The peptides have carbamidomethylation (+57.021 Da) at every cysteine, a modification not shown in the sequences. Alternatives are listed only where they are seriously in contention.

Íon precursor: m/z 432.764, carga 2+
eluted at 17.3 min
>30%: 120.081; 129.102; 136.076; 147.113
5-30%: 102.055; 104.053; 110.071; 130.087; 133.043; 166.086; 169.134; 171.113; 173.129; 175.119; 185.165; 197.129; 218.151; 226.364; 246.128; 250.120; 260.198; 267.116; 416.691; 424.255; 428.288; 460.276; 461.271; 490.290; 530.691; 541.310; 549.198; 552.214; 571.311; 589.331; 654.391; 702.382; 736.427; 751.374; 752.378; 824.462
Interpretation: KFVTELK 95%
Modified residues: none | Bonds covered: 4 of 6 | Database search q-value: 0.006 | Taxon: Homo sapiens | Measured neutral mass: 863.513 Da | Order taken from the database: F2-V3, T4-E5
Peak labels: 129.102 [y1-H2O+], 120.081 [immonium F], 147.113 [y1+], 736.427 [y6+], 130.087 [y1-NH3+], 260.198 [y2+], 424.255 [p-NH3++], 490.290 [y4+], 102.055 [immonium E]

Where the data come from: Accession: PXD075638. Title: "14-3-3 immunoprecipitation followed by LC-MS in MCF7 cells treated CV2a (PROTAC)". The sample derives from Homo sapiens. Sample conditions: strain: MCF7; material: cells; extract: pan-14-3-3 immunoprecipitation. The protein sample was treated with trypsin for digestion. MS/MS on Orbitrap Exploris 480, fragmentation by HCD.